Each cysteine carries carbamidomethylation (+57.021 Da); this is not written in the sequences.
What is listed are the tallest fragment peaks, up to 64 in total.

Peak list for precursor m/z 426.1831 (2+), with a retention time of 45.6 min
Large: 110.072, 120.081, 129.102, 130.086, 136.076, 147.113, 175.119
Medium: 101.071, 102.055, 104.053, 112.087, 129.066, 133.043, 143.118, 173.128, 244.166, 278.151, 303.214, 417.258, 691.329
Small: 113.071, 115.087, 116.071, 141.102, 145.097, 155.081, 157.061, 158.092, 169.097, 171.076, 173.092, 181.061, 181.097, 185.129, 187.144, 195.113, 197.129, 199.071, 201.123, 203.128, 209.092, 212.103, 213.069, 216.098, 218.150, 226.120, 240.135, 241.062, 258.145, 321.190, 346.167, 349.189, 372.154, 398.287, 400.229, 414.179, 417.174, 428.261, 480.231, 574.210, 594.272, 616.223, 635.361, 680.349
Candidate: CPNMAMK [0.99]
Modified residues: only the fixed ones
Error: +2.0 ppm
Explained intensity: 37%
Cleavages seen: 6 of 6
Protein's organism: Homo sapiens
Observed mass: 850.352 Da
Residues the ladder does not order: none
What each peak is:
104.053  Imm-M
129.102  y1-18
130.086  y1-17
133.043  a1
147.113  y1
278.151  y2
346.167  y6(2+)
349.189  y3
414.179  internal PNMA
417.174  parent-18(2+)
480.231  y4
574.210  b5
594.272  y5
691.329  y6

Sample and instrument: Taxonomy: Homo sapiens. Sample conditions: strain: primary erythroid progenitor (CFU-E) cells; material: whole cell lysate; clinical group: healthy donor; treatment: unstimulated, growth factor deprived; method: label-free LC-MS/MS, Q Exactive. The digesting enzyme was trypsin. Ions fragmented via HCD.